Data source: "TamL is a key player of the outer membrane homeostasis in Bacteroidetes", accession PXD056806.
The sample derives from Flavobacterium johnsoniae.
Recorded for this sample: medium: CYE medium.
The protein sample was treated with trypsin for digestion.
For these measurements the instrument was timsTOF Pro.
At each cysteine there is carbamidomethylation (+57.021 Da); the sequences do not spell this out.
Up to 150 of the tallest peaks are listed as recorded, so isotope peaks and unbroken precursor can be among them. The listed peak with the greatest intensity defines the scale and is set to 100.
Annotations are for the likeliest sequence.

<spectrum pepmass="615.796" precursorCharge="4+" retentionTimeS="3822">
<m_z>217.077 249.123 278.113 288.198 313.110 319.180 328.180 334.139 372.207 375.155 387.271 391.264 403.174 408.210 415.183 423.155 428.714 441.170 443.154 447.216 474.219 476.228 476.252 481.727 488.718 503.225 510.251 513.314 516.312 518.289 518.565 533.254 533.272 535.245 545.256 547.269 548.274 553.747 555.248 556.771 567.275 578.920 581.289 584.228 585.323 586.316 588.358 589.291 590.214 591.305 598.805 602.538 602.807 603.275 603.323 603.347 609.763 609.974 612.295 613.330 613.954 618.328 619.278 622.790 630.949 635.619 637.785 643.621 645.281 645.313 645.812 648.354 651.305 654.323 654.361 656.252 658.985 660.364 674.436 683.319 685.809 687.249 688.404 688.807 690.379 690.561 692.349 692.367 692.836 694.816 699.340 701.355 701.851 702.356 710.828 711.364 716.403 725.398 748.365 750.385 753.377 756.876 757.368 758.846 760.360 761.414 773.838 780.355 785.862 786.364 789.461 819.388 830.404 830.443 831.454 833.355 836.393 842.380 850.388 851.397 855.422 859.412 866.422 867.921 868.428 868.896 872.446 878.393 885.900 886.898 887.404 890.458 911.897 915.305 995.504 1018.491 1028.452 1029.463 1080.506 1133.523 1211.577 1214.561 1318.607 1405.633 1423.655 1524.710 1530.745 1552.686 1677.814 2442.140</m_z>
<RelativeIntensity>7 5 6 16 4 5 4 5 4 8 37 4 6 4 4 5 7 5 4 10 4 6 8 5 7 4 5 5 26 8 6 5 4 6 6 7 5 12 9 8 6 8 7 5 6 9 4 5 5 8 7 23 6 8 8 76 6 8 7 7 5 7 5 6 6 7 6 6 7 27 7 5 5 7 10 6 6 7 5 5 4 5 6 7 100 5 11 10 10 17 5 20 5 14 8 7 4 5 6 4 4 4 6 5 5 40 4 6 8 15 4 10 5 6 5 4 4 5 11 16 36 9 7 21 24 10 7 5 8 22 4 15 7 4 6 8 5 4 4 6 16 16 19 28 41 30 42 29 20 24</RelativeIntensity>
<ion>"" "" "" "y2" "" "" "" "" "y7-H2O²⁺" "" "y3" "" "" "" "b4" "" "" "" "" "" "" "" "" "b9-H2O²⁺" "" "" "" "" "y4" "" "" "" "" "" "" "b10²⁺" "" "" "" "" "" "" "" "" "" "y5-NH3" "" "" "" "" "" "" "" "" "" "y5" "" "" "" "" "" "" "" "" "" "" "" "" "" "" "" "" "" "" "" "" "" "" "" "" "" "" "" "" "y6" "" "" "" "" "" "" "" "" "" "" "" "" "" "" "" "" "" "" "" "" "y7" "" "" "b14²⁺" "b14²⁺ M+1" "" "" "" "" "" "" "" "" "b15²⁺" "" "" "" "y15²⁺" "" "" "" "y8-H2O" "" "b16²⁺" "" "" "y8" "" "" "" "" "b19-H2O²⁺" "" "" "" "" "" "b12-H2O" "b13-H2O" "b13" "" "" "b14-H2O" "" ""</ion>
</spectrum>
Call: EGIDDAKHNLQDSFEASSEVLR (fairly high, 90%)
Modifications: none
Chemical formula: C103H162N30O40
Explained intensity: 33%
Backbone bonds with an ion: 11 of 21
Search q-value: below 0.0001
Looks chimeric with: IGFELGVNYYTSNDKK, 3+, precursor 616.64. Ions: b7 716.403, b8 830.443, y7 855.422, y8 1018.491, y13 1530.745, y14 1677.814